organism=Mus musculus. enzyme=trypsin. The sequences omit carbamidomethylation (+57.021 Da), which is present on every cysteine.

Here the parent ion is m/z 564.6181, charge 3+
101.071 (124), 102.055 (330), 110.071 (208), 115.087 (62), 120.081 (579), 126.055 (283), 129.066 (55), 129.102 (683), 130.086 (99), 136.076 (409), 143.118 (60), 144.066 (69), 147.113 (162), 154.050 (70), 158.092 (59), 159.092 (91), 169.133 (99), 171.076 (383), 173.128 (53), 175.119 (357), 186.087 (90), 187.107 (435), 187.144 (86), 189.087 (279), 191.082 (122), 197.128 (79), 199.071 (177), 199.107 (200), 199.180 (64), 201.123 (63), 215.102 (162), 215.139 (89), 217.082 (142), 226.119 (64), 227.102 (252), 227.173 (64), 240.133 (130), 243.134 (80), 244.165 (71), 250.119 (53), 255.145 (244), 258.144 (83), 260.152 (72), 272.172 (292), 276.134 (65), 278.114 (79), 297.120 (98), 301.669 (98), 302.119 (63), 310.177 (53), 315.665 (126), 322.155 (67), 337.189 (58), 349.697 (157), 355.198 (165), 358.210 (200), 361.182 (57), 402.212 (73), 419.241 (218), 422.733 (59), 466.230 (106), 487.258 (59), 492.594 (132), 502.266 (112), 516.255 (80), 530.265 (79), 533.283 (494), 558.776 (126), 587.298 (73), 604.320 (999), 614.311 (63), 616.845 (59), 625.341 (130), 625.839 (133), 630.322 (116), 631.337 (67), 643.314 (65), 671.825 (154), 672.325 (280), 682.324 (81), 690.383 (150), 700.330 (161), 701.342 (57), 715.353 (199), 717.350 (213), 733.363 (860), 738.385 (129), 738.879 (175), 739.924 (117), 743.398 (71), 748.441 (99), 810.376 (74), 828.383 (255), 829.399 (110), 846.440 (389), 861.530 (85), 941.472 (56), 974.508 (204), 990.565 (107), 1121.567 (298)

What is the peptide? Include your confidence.
ESPEKFQIEANFPR
Reliability: 0.99
Runners-up: none found

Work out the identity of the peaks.
- imm Q, 101.071
- a1, 102.055
- imm F, 120.081
- y1-NH3, 158.092
- y1, 175.119
- int. AN, 186.087
- a2, 189.087
- b2-H2O, 199.071
- int. PE-CO, 199.107
- int. IE-CO, 215.139
- b2, 217.082
- int. PE, 227.102
- int. EK-H2O, 240.133
- int. IE, 243.134
- y2-NH3, 255.145
- int. EK, 258.144
- y2, 272.172
- int. FQ, 276.134
- int. PEK-H2O, 337.189
- int. PEK, 355.198
- y3-NH3, 402.212
- y3, 419.241
- y12 3+, 492.594
- int. PEKF, 502.266
- y4-NH3, 516.255
- y4, 533.283
- y5-NH3, 587.298
- y5, 604.320
- y10 2+, 625.341
- y10 2+ M+1, 625.839
- int. PEKFQ, 630.322
- b6-H2O, 700.330
- y6-H2O, 715.353
- y6, 733.363
- y12 2+, 738.385
- b7-H2O, 828.383
- y7, 846.440
- b8-H2O, 941.472
- y8, 974.508
- y9, 1121.567